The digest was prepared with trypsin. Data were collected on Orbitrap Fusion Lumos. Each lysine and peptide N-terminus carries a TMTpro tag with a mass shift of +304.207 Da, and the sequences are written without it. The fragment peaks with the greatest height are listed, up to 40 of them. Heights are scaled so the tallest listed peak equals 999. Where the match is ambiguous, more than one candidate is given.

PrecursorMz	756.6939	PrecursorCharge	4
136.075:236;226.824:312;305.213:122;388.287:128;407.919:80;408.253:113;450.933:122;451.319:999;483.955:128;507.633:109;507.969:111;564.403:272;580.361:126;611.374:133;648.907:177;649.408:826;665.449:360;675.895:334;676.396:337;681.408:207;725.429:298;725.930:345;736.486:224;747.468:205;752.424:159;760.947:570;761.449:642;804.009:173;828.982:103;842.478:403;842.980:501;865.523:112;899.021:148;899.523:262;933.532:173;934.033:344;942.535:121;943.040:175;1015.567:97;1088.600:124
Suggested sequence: LEQNKEVAYLSYQLATIK
Probability: 99%
Not ruled out: none
Elemental formula: C120[13C]21H230N26[15N]6O39; Matched intensity: 68%
Peak assignments:
136.075:236 <Y immonium>;226.824:312 <none>;305.213:122 <intact tag>;388.287:128 <none>;407.919:80 <none>;408.253:113 <none>;450.933:122 <none>;451.319:999 <y1>;483.955:128 <none>;507.633:109 <none>;507.969:111 <none>;564.403:272 <y2>;580.361:126 <none>;611.374:133 <b5²⁺>;648.907:177 <none>;649.408:826 <none>;665.449:360 <y3>;675.895:334 <b6²⁺>;676.396:337 <int NKE>;681.408:207 <none>;725.429:298 <b7²⁺>;725.930:345 <b7²⁺ iso1>;736.486:224 <y4>;747.468:205 <none>;752.424:159 <none>;760.947:570 <b8²⁺>;761.449:642 <b8²⁺ iso1>;804.009:173 <none>;828.982:103 <y12-NH3²⁺>;842.478:403 <b9²⁺>;842.980:501 <b9²⁺ iso1>;865.523:112 <none>;899.021:148 <b10²⁺>;899.523:262 <b10²⁺ iso1>;933.532:173 <b11-H2O²⁺>;934.033:344 <b11-H2O²⁺ iso1>;942.535:121 <b11²⁺>;943.040:175 <b11²⁺ iso1>;1015.567:97 <none>;1088.600:124 <none>